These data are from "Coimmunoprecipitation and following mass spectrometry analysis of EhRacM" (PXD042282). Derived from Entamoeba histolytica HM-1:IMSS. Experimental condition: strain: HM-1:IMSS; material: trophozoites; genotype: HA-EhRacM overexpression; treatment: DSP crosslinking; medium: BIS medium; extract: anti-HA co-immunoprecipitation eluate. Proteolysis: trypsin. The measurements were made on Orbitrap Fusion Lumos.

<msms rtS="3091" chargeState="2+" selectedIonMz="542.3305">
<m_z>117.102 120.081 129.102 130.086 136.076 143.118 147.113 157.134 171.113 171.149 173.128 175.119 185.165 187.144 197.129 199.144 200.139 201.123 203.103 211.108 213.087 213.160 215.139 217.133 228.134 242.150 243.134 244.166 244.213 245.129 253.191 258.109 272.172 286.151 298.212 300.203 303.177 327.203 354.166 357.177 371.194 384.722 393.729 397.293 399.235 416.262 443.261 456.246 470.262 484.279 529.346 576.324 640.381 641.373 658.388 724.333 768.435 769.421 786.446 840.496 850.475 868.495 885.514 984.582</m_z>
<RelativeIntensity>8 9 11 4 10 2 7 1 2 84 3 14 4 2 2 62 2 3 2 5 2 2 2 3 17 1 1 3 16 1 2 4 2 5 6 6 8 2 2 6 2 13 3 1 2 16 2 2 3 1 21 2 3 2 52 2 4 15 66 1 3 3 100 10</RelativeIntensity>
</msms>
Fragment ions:
mz,ion
171.15,a2
175.12,y1
199.14,b2
200.14,internal-VQ-CO
215.14,internal-EI-CO
228.13,internal-VQ
242.15,internal-IQ
243.13,internal-EI
258.11,internal-QE
286.15,y2-NH3
298.21,b3
303.18,y2
327.20,internal-VVQ
357.18,internal-VQE
371.19,internal-QEI
384.72,y6-H2O++
393.73,y6++
399.24,y3-NH3
416.26,y3
443.26,y7++
456.25,internal-VVQE
470.26,internal-VQEI
484.28,y8-NH3++
529.35,y4
640.38,y5-H2O
658.39,y5
768.44,y6-H2O
769.42,y6-NH3
786.45,y6
868.50,y7-NH3
885.51,y7
984.58,y8
Peptide candidates: {"VVVQEIIQR": 0.99}
Elemental formula: C48H86N14O14; Precursor mass error: +1.5 ppm; Intensity explained: 81%; Protein's organism: Entamoeba histolytica; Measured neutral mass: 1082.646 Da